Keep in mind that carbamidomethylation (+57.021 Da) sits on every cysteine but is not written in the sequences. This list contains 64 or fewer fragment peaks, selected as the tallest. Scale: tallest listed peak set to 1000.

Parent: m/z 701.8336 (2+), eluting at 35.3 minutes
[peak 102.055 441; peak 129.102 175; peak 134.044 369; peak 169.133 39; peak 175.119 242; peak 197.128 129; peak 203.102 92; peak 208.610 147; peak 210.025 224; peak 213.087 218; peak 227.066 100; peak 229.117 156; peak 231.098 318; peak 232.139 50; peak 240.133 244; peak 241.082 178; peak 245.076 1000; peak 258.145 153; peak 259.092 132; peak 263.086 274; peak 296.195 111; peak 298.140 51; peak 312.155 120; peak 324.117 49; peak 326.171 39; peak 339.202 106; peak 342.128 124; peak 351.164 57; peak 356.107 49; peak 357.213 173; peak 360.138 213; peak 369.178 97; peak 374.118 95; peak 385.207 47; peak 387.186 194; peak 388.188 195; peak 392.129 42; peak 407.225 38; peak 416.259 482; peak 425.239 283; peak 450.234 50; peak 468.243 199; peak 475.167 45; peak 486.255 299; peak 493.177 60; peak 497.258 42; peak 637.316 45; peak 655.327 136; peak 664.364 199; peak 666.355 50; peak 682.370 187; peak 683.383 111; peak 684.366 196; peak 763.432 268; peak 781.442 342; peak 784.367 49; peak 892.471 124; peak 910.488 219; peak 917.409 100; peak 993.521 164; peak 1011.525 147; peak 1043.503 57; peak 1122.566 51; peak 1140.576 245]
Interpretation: EKVEPVVETEED
Estimated confidence: confident, 99%
Molecular formula: C59H95N13O26
Theoretical neutral mass: 1401.6511 Da
Share of listed intensity explained: 73%
Cleavages seen: 10 of 11
Source protein: Preprotein translocase, YajC subunit (RAM_26990, A0A9R0UAP6)
Taxon: Amycolatopsis mediterranei
Precursor neutral mass: 1401.653 Da
Peptide ends: one end was not made by the enzyme
Residues the ladder does not order: P5-V6
Annotated peaks: 134.044 y1, 263.086 y2, 392.129 y3, 493.177 y4, 917.409 y8, 637.316 y11 2+, 258.145 b2, 357.213 b3, 486.255 b4, 682.370 b6, 781.442 b7, 910.488 b8, 1011.525 b9, 1140.576 b10, 245.076 y2-H2O, 374.118 y3-H2O, 475.167 y4-H2O, 240.133 b2-H2O, 339.202 b3-H2O, 468.243 b4-H2O, 664.364 b6-H2O, 763.432 b7-H2O, 892.471 b8-H2O, 993.521 b9-H2O, 497.258 b9-H2O 2+, 1122.566 b10-H2O, 102.055 a1, 169.133 internal-PV-CO, 197.128 internal-PV, 203.102 internal-ET-CO, 213.087 internal-ET-H2O, 229.117 internal-VE, 231.098 internal-ET, 241.082 internal-EE-H2O, 259.092 internal-EE, 296.195 internal-PVV, 326.171 internal-VEP, 342.128 internal-ETE-H2O, 360.138 internal-ETE, 425.239 internal-VEPV, 655.327 internal-PVVETE

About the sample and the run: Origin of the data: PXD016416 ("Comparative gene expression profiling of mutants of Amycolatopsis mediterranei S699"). The biological material was derived from Amycolatopsis mediterranei S699. Proteins were subjected to digestion with trypsin. Acquired on Q Exactive.